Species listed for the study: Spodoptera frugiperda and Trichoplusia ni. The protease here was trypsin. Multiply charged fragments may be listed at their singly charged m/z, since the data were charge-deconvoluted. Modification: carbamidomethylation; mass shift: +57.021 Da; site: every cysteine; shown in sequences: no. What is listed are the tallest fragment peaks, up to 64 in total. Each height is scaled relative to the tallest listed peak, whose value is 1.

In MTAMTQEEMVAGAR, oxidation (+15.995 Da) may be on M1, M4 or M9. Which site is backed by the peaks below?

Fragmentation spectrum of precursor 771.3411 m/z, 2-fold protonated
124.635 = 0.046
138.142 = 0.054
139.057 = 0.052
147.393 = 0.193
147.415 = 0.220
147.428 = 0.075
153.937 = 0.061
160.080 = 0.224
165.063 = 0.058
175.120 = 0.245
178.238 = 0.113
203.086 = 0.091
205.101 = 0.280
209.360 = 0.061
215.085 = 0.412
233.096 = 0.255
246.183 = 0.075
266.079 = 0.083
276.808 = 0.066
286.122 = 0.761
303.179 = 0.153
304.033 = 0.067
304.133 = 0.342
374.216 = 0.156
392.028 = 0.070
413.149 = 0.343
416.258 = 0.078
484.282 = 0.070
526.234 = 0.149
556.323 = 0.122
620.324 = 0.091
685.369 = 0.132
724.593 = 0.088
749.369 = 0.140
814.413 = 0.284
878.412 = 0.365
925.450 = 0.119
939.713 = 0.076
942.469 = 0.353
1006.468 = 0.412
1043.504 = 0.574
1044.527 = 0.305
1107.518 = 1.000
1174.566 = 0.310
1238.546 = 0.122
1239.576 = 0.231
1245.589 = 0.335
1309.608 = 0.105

y8 at 878.412, y9 at 1006.468 and y10 at 1107.518 can be explained by M9 but not by M4. Putting the modification on M9 matches y8 at 878.412, y9 at 1006.468 and y10 at 1107.518; putting it on M1 does not. Localized to M9: MTAMTQEEM(ox)VAGAR.

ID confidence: 0.99
Interpreted peaks:
ion	m/z
y1	175.120
int AM	203.086
a2	205.101
b2-H2O	215.085
b2	233.096
b3-H2O	286.122
y3	303.179
b3	304.133
y4	374.216
y6-CH4SO	556.323
y6	620.324
y7-CH4SO	685.369
y7	749.369
y8-CH4SO	814.413
y8	878.412
y9-CH4SO	942.469
y9	1006.468
y10	1107.518
y11-CH4SO	1174.566
y11	1238.546
y12-CH4SO	1245.589
y12	1309.608